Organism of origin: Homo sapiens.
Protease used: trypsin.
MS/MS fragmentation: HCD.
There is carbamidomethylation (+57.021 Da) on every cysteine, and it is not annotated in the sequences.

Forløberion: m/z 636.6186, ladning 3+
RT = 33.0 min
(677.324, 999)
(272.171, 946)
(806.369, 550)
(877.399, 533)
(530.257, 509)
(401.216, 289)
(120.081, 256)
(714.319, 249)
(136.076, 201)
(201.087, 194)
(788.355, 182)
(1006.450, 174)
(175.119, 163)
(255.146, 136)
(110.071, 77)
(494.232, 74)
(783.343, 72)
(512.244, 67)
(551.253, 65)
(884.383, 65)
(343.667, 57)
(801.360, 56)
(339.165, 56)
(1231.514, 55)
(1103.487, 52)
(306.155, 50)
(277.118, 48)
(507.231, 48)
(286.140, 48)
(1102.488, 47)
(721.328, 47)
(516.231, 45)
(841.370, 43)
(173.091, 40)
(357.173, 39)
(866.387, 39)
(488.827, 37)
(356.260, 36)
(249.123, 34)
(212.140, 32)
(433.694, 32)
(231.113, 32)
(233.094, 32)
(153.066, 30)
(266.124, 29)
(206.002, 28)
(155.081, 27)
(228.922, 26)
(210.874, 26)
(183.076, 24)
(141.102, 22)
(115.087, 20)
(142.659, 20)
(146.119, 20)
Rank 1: (+42.01)-VSHQGYSTEAEFEEPR, secure, 99%
Modified residues: acetylation on the N-terminus
Elemental formula: C82H118N22O31
Monoisotopic mass: 1906.8333 Da
Precursor mass error: +0.3 ppm
Share of listed intensity explained: 89%
Observed mass: 1906.834 Da
Residues the ladder does not order: V1-Q4
Annotation:
(677.324, 999) (y5)
(272.171, 946) (y2)
(806.369, 550) (y6)
(877.399, 533) (y7)
(530.257, 509) (y4)
(401.216, 289) (y3)
(120.081, 256) (F immonium)
(714.319, 249) (b6)
(136.076, 201) (Y immonium)
(201.087, 194) (internal-EA)
(788.355, 182) (y6-H2O)
(1006.450, 174) (y8)
(175.119, 163) (y1)
(255.146, 136) (y2-NH3)
(110.071, 77) (H immonium)
(494.232, 74) (b4)
(783.343, 72) (b7-H2O)
(512.244, 67) (y4-H2O)
(551.253, 65) (b5)
(884.383, 65) (b8-H2O)
(343.667, 57) (n/a)
(801.360, 56) (b7)
(339.165, 56) (y5(2+))
(1231.514, 55) (b11)
(1103.487, 52) (b10+i)
(306.155, 50) (n/a)
(277.118, 48) (internal-EF)
(507.231, 48) (n/a)
(286.140, 48) (n/a)
(1102.488, 47) (b10)
(721.328, 47) (n/a)
(516.231, 45) (b9(2+))
(841.370, 43) (n/a)
(173.091, 40) (internal-EA-CO)
(357.173, 39) (n/a)
(866.387, 39) (n/a)
(488.827, 37) (n/a)
(356.260, 36) (n/a)
(249.123, 34) (internal-EF-CO)
(212.140, 32) (n/a)
(433.694, 32) (n/a)
(231.113, 32) (n/a)
(233.094, 32) (n/a)
(153.066, 30) (n/a)
(266.124, 29) (internal-HQ)
(206.002, 28) (n/a)
(155.081, 27) (n/a)
(228.922, 26) (n/a)
(210.874, 26) (n/a)
(183.076, 24) (internal-EA-H2O)
(141.102, 22) (n/a)
(115.087, 20) (n/a)
(142.659, 20) (n/a)
(146.119, 20) (n/a)